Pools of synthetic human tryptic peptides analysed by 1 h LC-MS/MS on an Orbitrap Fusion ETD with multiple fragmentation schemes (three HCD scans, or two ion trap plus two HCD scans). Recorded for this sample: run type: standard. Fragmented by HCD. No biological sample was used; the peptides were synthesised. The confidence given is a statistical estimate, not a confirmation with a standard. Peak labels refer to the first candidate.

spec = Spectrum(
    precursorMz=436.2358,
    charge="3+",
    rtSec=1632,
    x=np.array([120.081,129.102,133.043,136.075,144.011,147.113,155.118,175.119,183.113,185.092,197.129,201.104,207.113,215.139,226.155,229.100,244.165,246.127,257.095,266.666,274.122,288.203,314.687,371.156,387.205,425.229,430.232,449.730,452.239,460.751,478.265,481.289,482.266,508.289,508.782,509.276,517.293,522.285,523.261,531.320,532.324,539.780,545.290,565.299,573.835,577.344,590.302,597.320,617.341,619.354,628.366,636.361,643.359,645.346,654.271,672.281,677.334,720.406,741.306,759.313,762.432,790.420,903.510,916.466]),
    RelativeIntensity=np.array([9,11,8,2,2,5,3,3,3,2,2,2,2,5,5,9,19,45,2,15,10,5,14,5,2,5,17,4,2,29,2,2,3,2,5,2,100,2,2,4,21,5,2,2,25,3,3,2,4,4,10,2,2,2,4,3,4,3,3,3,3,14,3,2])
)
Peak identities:
m/z 147.113: y1 +K
m/z 244.165: y2 +P
m/z 478.265: y4 +SF
m/z 565.299: y5 +S
m/z 425.229: y7++ +RQ
m/z 460.751: y8++ +A
m/z 517.293: y9++ +L
m/z 573.835: y10++ +L
m/z 274.122: b2 +C(cam)L
m/z 387.205: b3 +L
m/z 916.466: b8
m/z 129.102: y1-H2O
m/z 226.155: y2-H2O
m/z 452.239: y8-NH3++
m/z 508.289: y9-H2O++
m/z 508.782: y9-NH3++
m/z 597.320: b5-NH3
m/z 449.730: b8-H2O++
m/z 523.261: b9-H2O++
m/z 133.043: a1
m/z 246.127: a2
m/z 430.232: precursor-H2O+++
m/z 120.081: F immonium
Suggested sequence: C(cam)LLARQSSFPK (firm)
Mods: carbamidomethylation on C1 | Formula: C57H95N17O16S | Theoretical neutral mass: 1305.6863 Da | Error: -0.6 ppm | Cleavages seen: 9 of 10 | Order taken from the database: R5-Q6